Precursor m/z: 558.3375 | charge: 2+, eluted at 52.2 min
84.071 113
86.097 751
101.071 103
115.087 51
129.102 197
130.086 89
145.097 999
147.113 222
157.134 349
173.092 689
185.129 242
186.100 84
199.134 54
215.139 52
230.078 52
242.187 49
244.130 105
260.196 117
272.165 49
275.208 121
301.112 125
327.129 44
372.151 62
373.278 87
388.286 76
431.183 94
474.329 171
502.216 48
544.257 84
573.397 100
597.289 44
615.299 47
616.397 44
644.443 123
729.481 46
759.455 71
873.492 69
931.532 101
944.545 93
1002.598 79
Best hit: IASDLDIIKK
Conf.: secure, 99%
Not ruled out: nothing close
Modifications: none
Share of listed intensity explained: 40%
From protein: Protein RecA (recA, P0A451)
Organism: Streptococcus pneumoniae
Order not shown by the fragments: none
Peak assignments:
m/z 86.097: imm L/I
m/z 129.102: y1-H2O
m/z 130.086: y1-NH3
m/z 147.113: y1
m/z 157.134: a2
m/z 185.129: b2
m/z 272.165: b3
m/z 275.208: y2
m/z 388.286: y3
m/z 597.289: b6-H2O
m/z 615.299: b6
m/z 616.397: y5
m/z 729.481: y6
m/z 931.532: y8
m/z 1002.598: y9
Probably co-isolated: TAANDAVTLIK (2+), giving b2 173.092, b3 244.130, y2 260.196, y3 373.278, y4 474.329, y5 573.397, y9 944.545

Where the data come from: The sample analysed here came from Streptococcus pneumoniae TIGR4. Digested with trypsin. Note that the instrument was Q Exactive HF.